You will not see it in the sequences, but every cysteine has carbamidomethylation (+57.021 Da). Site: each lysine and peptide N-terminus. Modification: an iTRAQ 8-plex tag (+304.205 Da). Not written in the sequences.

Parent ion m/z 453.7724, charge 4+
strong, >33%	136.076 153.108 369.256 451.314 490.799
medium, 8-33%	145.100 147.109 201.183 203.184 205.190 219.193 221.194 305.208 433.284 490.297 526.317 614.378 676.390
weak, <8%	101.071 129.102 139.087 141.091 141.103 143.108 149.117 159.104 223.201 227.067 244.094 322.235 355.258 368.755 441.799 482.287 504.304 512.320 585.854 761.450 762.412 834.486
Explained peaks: y1 (451.314); y2 (614.378); y3 (761.450); b1^2+ (369.256); b2^2+ (433.284); b3^2+ (490.799); b4^2+ (526.317); b3-17^2+ (482.287); immonium Q (101.071); immonium Y (136.076); intact tag (305.208)
Candidate: KQDAFYK, 0.99
PTMs: only the fixed ones
Molecular formula: C63[13C]21H134N19[15N]3O21
Explained intensity: 56%
Bond coverage: 6 of 6
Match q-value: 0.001
Neutral mass: 1811.060 Da
Stretches of unproven order: none

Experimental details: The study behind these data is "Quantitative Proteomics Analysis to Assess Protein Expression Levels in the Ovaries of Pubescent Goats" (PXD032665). Sample from Capra hircus. Recorded for this sample: strain: Anhui white goat; material: ovary; itraq mix: prepubertal and pubertal ovaries. The digesting enzyme was trypsin. Spectra were acquired on Q Exactive HF.